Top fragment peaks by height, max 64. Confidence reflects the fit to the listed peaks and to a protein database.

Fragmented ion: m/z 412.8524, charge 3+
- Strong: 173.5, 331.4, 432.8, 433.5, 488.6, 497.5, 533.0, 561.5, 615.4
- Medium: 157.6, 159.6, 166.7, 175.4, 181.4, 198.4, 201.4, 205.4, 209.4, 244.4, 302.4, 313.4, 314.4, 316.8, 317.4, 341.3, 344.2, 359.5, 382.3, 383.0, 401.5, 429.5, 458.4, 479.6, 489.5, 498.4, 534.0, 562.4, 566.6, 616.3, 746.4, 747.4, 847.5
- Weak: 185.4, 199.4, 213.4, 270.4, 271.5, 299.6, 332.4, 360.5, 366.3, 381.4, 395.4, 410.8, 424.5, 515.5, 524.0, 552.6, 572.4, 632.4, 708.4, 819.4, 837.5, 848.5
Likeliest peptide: DGAETMWDRR, very high
Calculated monoisotopic mass: 1235.5353 Da
Precursor mass error: +0.0 ppm
Intensity explained: 53%
Precursor neutral mass: 1235.535 Da
Order not shown by the fragments: M6-D8
Fragment matches: y1+ 175.4; y2+ 331.4; y5++ 382.3; y6++ 432.8; y7++ 497.5; y8++ 533.0; y9++ 561.5; b2+ 173.5; b3+ 244.4; y2-H2O+ 313.4; y3-NH3+ 429.5; y7-H2O++ 488.6

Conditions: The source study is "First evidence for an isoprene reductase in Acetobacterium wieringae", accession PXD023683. Experimental condition: organism: enrichment culture (Acetobacterium wieringae and Comamonas sp.); material: cells; medium: H2/bicarbonate minimal medium; treatment: no isoprene; time: 10 days. The digestion used trypsin. Fragmentation was carried out by HCD, with Orbitrap Fusion Lumos as the instrument. Fragment tolerance: 0.5 m/z.